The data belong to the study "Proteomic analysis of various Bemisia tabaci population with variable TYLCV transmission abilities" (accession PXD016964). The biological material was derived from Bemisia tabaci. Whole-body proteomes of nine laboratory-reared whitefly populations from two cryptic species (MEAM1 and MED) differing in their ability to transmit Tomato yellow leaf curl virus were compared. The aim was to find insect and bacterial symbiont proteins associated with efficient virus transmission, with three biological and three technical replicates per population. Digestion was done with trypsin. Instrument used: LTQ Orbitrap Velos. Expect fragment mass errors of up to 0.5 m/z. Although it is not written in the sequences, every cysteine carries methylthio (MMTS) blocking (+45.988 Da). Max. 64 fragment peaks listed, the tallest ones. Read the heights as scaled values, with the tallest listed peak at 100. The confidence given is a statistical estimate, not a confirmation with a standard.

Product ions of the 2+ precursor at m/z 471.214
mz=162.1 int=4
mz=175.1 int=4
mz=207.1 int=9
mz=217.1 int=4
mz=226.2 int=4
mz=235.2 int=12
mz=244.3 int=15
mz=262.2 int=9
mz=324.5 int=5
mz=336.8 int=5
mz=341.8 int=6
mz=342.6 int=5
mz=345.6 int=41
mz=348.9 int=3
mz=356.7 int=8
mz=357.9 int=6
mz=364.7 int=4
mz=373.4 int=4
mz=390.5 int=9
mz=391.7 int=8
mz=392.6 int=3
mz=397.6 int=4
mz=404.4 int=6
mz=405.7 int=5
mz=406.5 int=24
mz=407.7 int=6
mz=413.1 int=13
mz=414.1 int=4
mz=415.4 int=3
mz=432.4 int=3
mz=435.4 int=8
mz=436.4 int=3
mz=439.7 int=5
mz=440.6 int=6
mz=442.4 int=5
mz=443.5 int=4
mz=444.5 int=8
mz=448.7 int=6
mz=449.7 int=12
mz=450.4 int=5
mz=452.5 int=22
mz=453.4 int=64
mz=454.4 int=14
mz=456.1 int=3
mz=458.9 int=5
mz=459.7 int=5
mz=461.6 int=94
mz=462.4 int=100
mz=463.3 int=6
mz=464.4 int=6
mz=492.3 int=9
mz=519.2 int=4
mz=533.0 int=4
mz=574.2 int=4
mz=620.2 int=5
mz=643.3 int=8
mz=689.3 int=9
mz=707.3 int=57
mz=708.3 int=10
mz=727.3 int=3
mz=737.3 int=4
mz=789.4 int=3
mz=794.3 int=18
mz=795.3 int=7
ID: FSSQTEDK [confident]
Modified residues: none; Molecular formula: C39H60N10O17; Theoretical neutral mass: 940.4138 Da; Bonds covered: 4 of 7; Protein: Microtubule-associated protein futsch (BEMITA_LOCUS7537, A0A9P0C8R0); Protein positions: 3914-3921; Species: Bemisia tabaci
What each peak is:
207.1  a2
217.1  b2-H2O
235.2  b2
244.3  y2-H2O
262.2  y2
432.4  b4-H2O
462.4  prec-H2O^2
492.3  y4
689.3  y6-H2O
707.3  y6
708.3  y6 iso1
794.3  y7